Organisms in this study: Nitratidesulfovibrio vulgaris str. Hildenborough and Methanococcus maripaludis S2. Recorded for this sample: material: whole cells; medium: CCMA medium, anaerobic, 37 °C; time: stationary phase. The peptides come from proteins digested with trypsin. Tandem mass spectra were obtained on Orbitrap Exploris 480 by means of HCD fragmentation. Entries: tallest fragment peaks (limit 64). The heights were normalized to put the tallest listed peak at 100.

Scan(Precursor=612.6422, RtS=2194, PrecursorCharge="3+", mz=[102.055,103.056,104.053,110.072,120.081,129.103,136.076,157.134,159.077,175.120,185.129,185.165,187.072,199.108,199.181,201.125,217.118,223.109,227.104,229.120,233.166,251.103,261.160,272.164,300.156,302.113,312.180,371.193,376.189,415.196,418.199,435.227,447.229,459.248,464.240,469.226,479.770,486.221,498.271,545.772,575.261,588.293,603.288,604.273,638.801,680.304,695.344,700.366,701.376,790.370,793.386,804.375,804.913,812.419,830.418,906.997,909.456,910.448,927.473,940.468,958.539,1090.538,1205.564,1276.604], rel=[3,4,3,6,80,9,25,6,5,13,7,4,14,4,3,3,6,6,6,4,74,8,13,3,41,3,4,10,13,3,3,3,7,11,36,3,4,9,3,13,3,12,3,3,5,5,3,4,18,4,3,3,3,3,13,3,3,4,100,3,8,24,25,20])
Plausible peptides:
1. FIDALADYPELEFHR 99%
Modifications: none
Precursor error: +8.6 ppm
Matched intensity: 84%
Backbone bonds with an ion: 13 of 14
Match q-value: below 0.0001
Source protein: Aminotransferase, DegT/DnrJ/EryC1/StrS family (DVU_0352, Q72F62)
Location: 280-294
Residues the ladder does not order: F1-I2
Peaks accounted for: 102.055 imm. E; 110.072 imm. H; 120.081 imm. F; 136.076 imm. Y; 157.134 internal AL-28; 159.077 internal DA-28; 175.120 y1; 185.129 internal AL; 187.072 internal DA; 199.108 internal PE-28; 201.125 internal ID-28; 227.104 internal PE; 229.120 internal ID; 233.166 a2; 261.160 b2; 300.156 internal IDA; 312.180 y2; 371.193 internal DALA; 376.189 b3; 447.229 b4; 459.248 y3; 464.240 y7^2; 545.772 y8^2; 588.293 y4; 603.288 y9^2; 638.801 y10^2; 695.344 y11^2; 701.376 y5; 830.418 y6; 909.456 y7-18; 910.448 y7-17; 927.473 y7; 1090.538 y8; 1205.564 y9; 1276.604 y10